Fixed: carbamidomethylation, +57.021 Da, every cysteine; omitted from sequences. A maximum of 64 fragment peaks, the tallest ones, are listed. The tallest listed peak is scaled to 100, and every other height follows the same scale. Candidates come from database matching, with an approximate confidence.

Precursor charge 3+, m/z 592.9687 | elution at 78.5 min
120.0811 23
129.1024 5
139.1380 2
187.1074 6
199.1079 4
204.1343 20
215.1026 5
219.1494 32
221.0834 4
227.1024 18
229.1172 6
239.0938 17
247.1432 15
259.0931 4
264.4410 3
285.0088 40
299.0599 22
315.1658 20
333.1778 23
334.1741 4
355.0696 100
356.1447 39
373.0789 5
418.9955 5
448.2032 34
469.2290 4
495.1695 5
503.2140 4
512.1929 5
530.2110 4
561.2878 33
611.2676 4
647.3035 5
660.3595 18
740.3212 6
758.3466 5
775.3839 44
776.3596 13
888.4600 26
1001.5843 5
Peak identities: 120.0811 (imm(F)), 129.1024 (y1-18), 187.1074 (y2-17), 199.1079 (internal PE-28), 204.1343 (y2), 215.1026 (internal DV), 219.1494 (a2), 227.1024 (internal PE), 229.1172 (internal LD), 247.1432 (b2), 259.0931 (internal EE), 315.1658 (y3-18), 333.1778 (y3), 334.1741 (b3), 356.1447 (internal PEE), 448.2032 (y4), 469.2290 (internal PEEI), 561.2878 (y5), 647.3035 (b6), 660.3595 (y6), 758.3466 (b7-18), 775.3839 (y7), 776.3596 (b7), 888.4600 (y8)
Best match: FVSSPEEILDVIDEGK
Conf.: very high, 99%
Error: +0.8 ppm
Explained intensity: 64%
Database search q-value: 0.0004
Protein match: Kinesin heavy chain isoform 5A (KIF5A, Q12840)
Taxon: Homo sapiens
Measured neutral mass: 1775.884 Da
Order taken from the database: F1-V2, S4-E6, G15-K16

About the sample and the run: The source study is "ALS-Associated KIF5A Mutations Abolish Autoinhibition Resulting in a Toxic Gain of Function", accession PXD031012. The sample under study is from Homo sapiens. Digested with trypsin.